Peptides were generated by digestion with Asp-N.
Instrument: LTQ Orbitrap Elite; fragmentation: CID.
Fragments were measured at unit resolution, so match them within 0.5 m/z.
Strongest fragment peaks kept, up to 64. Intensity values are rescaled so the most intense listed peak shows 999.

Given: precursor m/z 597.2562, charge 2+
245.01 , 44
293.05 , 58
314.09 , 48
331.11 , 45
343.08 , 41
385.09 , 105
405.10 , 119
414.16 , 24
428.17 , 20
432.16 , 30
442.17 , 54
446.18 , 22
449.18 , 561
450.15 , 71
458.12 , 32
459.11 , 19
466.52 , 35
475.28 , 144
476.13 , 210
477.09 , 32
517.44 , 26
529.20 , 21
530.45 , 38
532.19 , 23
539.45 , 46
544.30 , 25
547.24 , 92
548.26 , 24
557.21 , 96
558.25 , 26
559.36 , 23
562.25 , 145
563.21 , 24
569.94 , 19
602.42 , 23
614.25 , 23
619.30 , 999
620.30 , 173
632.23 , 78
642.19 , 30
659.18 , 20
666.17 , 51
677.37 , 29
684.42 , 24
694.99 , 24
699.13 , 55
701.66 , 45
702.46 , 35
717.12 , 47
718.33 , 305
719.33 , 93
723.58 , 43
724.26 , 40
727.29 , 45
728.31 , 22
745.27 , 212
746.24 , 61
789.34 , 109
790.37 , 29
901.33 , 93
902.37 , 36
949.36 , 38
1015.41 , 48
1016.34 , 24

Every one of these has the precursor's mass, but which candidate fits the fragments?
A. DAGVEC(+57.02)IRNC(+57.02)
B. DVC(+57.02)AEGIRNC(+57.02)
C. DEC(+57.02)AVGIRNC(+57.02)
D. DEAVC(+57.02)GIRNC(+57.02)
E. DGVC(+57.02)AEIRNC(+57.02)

(C)
A count of matched b and y ions gives 10 for A, 10 for B, 16 for C, 12 for D and 9 for E.

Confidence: almost certain, 99%
Annotated peaks:
b(2): 245.01
y(2): 293.05
b(3): 405.10
y(3)-NH3: 432.16
y(3): 449.18
y(3) M+1: 450.15
b(4)-H2O: 458.12
y(8)++: 475.28
b(4): 476.13
b(4) M+1: 477.09
y(4)-H2O: 544.30
a(5): 547.24
b(5)-H2O: 557.21
b(5)-H2O M+1: 558.25
y(4): 562.25
y(4) M+1: 563.21
b(6)-H2O: 614.25
y(5): 619.30
y(5) M+1: 620.30
b(6): 632.23
y(6): 718.33
y(6) M+1: 719.33
b(7)-H2O: 727.29
b(7)-H2O M+1: 728.31
b(7): 745.27
b(7) M+1: 746.24
y(7): 789.34
y(7) M+1: 790.37
b(8): 901.33
b(8) M+1: 902.37
y(8): 949.36
b(9): 1015.41
b(9) M+1: 1016.34